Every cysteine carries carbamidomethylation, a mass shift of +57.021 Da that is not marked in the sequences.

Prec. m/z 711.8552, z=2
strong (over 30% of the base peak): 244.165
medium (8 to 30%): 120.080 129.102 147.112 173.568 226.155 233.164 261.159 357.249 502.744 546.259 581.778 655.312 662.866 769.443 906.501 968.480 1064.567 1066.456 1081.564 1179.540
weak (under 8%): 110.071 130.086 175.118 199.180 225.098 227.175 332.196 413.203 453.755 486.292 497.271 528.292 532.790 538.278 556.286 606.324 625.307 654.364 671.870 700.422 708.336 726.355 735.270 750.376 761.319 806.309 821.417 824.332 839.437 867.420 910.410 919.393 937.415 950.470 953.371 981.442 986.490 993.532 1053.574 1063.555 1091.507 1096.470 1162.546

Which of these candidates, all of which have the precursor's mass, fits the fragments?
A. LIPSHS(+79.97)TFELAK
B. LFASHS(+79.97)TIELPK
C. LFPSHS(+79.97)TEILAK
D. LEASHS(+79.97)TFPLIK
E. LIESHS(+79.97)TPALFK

B = LFASHS(+79.97)TIELPK. Matched b and y ions stand at 3 for A, 19 for B, 5 for C, 5 for D and 3 for E.

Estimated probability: 98%
Peaks accounted for:
| m/z | ion |
|---|---|
| 110.071 | imm H |
| 120.080 | imm F |
| 129.102 | y1-H2O |
| 130.086 | y1-NH3 |
| 147.112 | y1 |
| 225.098 | internal-SH |
| 226.155 | y2-H2O |
| 233.164 | a2 |
| 244.165 | y2 |
| 261.159 | b2 |
| 332.196 | b3 |
| 357.249 | y3 |
| 453.755 | y8-H3PO4++ |
| 486.292 | y4 |
| 497.271 | y9-H3PO4++ |
| 502.744 | y8++ |
| 528.292 | a5 |
| 532.790 | y10-H3PO4++ |
| 538.278 | b5-H2O |
| 546.259 | y9++ |
| 556.286 | b5 |
| 581.778 | y10++ |
| 606.324 | y11-H3PO4++ |
| 625.307 | b6-H3PO4 |
| 655.312 | y11++ |
| 662.866 | p-H3PO4++ |
| 700.422 | y6 |
| 726.355 | b7-H3PO4 |
| 769.443 | y7-H3PO4 |
| 824.332 | b7 |
| 839.437 | b8-H3PO4 |
| 867.420 | y7 |
| 906.501 | y8-H3PO4 |
| 937.415 | b8 |
| 968.480 | b9-H3PO4 |
| 993.532 | y9-H3PO4 |
| 1064.567 | y10-H3PO4 |
| 1066.456 | b9 |
| 1081.564 | b10-H3PO4 |
| 1091.507 | y9 |
| 1162.546 | y10 |
| 1179.540 | b10 |